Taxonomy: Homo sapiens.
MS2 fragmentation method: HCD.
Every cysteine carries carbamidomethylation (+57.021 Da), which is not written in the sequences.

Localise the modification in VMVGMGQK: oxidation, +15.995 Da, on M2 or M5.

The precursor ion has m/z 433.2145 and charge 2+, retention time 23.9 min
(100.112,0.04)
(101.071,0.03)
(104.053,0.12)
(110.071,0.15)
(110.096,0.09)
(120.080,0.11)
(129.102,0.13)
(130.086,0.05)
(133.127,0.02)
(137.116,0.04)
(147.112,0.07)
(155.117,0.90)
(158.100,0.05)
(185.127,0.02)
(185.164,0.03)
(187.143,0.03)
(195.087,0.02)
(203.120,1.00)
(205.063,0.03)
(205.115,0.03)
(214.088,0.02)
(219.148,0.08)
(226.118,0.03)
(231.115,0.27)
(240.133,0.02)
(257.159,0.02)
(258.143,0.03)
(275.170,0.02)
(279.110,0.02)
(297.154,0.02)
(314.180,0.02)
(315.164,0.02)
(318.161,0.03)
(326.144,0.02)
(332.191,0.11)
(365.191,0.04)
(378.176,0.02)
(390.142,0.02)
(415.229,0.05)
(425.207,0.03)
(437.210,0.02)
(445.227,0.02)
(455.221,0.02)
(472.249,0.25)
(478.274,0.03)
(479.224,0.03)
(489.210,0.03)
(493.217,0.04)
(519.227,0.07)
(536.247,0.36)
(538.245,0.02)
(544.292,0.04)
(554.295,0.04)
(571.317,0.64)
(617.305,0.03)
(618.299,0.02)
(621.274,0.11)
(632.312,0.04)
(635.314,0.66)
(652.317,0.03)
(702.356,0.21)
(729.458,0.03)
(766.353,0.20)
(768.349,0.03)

site: M5 | peptide: VMVGM(ox)GQK. A fit to b2 at 231.115, y5 at 536.247 and y6 at 635.314 is obtained with M5 and not with M2.

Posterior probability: 99%
Fragment matches:
147.112	y1
275.170	y2
332.191	y3
479.224	y4
536.247	y5
635.314	y6
318.161	y6++
766.353	y7
231.115	b2
129.102	y1-H2O
130.086	y1-NH3
257.159	y2-H2O
258.143	y2-NH3
314.180	y3-H2O
315.164	y3-NH3
415.229	y4-CH4SO
472.249	y5-CH4SO
571.317	y6-CH4SO
702.356	y7-CH4SO
203.120	a2
205.063	GM(ox) internal
390.142	GM(ox)GQ internal
101.071	Imm-Q
104.053	Imm-M